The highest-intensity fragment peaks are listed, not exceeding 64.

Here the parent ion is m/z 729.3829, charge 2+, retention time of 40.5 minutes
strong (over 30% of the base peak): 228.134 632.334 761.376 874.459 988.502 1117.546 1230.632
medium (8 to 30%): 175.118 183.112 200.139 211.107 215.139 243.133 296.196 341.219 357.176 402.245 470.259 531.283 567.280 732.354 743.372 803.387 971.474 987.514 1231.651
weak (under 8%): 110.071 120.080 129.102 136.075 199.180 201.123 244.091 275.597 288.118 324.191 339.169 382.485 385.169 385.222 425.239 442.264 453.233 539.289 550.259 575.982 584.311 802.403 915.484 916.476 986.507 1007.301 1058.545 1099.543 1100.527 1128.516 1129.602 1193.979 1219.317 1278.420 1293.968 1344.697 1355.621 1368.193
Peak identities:
* 175.118 = y1 +R
* 402.245 = y3 +NI
* 531.283 = y4 +E
* 632.334 = y5 +T
* 761.376 = y6 +E
* 874.459 = y7 +I
* 988.502 = y8 +N
* 1117.546 = y9 +E
* 1230.632 = y10 +L
* 228.134 = b2 +LN
* 341.219 = b3 +L
* 470.259 = b4 +E
* 385.222 = y3-NH3
* 743.372 = y6-H2O
* 971.474 = y8-NH3
* 1099.543 = y9-H2O
* 1100.527 = y9-NH3
* 211.107 = b2-NH3
* 324.191 = b3-NH3
* 453.233 = b4-NH3
* 567.280 = b5-NH3
* 200.139 = a2
* 442.264 = a4
* 215.139 = int LE-CO
* 243.133 = int LE
* 244.091 = int EN
* 357.176 = int NLE
Top hit: LNLENIETENIR, secure, 99%
Calculated monoisotopic mass: 1456.7522 Da
Precursor error: -0.6 ppm
Bond coverage: 9 of 11
Observed mass: 1456.751 Da
Order taken from the database: L1-N2, N10-I11

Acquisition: Sample conditions: run type: standard. The fragmentation method was HCD. Material: synthetic peptides.